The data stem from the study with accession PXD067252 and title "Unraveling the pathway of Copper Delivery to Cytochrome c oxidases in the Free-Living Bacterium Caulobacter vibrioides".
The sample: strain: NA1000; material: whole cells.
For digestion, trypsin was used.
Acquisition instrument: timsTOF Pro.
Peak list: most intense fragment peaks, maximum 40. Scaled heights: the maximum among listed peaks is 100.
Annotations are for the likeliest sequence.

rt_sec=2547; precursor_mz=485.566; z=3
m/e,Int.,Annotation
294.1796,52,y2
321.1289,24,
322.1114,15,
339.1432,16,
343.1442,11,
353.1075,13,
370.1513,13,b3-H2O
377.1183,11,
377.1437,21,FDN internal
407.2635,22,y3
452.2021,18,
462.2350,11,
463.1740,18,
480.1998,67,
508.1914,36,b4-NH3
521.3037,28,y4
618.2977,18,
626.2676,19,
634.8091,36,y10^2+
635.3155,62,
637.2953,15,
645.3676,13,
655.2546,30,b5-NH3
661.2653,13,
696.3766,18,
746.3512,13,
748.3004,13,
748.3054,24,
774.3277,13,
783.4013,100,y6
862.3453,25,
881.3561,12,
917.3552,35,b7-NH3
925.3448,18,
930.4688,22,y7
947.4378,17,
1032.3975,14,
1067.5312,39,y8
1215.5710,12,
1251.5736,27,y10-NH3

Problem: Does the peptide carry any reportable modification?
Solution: The answer is no.

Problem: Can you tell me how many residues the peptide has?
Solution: The peptide has 11 residues.

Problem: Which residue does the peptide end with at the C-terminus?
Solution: K, that is, lysine.

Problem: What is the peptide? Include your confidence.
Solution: WSNHFFDNLFK - 99%

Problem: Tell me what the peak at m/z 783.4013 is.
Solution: Peak at m/z 783.4013, assigned y6: the last 6 residues (FDNLFK), charge 1+.